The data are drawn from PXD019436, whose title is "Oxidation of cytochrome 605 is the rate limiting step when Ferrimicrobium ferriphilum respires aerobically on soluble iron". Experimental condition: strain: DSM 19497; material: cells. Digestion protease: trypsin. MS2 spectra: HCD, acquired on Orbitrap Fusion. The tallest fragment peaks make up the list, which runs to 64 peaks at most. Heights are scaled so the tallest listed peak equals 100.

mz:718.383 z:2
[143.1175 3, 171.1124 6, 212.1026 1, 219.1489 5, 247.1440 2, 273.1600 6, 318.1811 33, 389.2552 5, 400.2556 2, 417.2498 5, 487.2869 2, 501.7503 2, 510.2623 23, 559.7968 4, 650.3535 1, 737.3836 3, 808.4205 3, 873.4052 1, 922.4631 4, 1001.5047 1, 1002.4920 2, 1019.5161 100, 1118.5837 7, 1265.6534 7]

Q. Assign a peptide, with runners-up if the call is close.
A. AVFVPNASYSGPVK (99%)

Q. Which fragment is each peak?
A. y4 = 400.2556; y5 = 487.2869; y6 = 650.3535; y7 = 737.3836; y8 = 808.4205; y9 = 922.4631; y10 = 1019.5161; y10(2+) = 510.2623; y11 = 1118.5837; y11(2+) = 559.7968; y12 = 1265.6534; b2 = 171.1124; b3 = 318.1811; b4 = 417.2498; y10-H2O = 1001.5047; y10-NH3 = 1002.4920; y10-NH3(2+) = 501.7503; a2 = 143.1175; a4 = 389.2552; int. PN = 212.1026; int. VF-CO = 219.1489; int. VF = 247.1440

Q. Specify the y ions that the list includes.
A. y4, y5, y6, y7, y8, y9, y10, y11 and y12.

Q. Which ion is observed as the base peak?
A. m/z 1019.5161 is identified as y10, representing the last 10 residues (PNASYSGPVK), charge 1+.